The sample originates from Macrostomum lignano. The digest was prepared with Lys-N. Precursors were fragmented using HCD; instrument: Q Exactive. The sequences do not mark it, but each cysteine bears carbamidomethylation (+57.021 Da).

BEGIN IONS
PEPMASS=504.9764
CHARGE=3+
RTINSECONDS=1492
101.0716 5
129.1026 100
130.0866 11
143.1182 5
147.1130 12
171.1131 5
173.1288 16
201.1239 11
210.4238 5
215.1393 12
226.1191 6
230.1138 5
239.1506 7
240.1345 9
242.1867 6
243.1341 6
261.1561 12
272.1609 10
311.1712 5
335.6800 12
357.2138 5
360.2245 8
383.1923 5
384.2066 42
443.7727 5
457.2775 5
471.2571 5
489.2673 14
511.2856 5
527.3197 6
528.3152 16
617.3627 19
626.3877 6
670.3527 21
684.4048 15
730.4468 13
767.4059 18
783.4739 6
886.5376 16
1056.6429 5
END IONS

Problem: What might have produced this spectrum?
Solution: KQTVAVGVIKEVNK
Probability correct: 99%

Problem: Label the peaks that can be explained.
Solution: y1+ (147.1130); y2+ (261.1561); y3+ (360.2245); y4+ (489.2673); y5+ (617.3627); y6+ (730.4468); y8+ (886.5376); y8++ (443.7727); y10+ (1056.6429); b4+ (457.2775); b5+ (528.3152); b7+ (684.4048); b8+ (783.4739); y1-H2O+ (129.1026); y1-NH3+ (130.0866); y4-H2O+ (471.2571); y6-NH3++ (357.2138); b2-H2O+ (239.1506); b2-NH3+ (240.1345); b5-NH3+ (511.2856); int(TVA) (272.1609); imm. Q (101.0716)

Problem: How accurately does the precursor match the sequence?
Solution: From the calculated m/z, 504.9751, an error of +2.5 ppm follows.

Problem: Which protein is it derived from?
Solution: Elongation factor 1-alpha (A0A1I8GGZ6), residues 437 to 450; the same sequence is also encoded elsewhere (other genes: 5).

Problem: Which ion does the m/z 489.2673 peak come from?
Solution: The signal at m/z 489.2673 corresponds to y4+, namely the last 4 residues (EVNK), charge 1+.